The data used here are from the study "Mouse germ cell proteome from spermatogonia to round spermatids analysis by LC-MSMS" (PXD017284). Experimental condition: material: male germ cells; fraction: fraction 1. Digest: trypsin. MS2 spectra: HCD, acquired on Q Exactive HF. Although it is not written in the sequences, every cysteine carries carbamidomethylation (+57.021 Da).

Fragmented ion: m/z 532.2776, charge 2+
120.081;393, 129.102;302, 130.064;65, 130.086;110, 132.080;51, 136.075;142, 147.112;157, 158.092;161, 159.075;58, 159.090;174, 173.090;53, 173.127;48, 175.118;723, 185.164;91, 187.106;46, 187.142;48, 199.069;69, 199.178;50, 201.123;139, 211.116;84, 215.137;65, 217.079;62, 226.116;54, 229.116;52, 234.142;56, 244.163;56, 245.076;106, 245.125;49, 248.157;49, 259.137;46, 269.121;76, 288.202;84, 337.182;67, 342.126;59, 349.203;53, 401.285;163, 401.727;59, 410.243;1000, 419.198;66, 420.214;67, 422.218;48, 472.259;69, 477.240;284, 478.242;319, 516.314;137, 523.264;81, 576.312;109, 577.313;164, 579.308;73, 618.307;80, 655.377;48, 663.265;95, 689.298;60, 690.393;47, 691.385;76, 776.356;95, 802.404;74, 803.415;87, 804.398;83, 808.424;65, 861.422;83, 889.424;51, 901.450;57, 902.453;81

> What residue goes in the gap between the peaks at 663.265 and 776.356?
Subtraction gives 113.091, which matches the residue mass of leucine or isoleucine (L/I) (113.084).

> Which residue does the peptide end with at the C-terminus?
R = arginine.

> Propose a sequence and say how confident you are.
1. EDFRDLIR (0.98)

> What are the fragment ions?
m/z 175.118: y1
m/z 288.202: y2
m/z 401.285: y3
m/z 516.314: y4
m/z 410.243: y6^2
m/z 245.076: b2
m/z 663.265: b5
m/z 776.356: b6
m/z 158.092: y1-NH3
m/z 401.727: y6-NH3^2
m/z 217.079: a2
m/z 201.123: DL-CO internal
m/z 229.116: DL internal
m/z 120.081: Imm-F

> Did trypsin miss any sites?
The sequence shows 1: after R4.

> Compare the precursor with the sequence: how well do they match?
The error is -4.8 ppm relative to the theoretical m/z of 532.2802.

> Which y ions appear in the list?
y1, y2, y3, y4 and y6.

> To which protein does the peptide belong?
NEDD8-activating enzyme E1 regulatory subunit (Nae1, Q8VBW6), residues 241 to 248.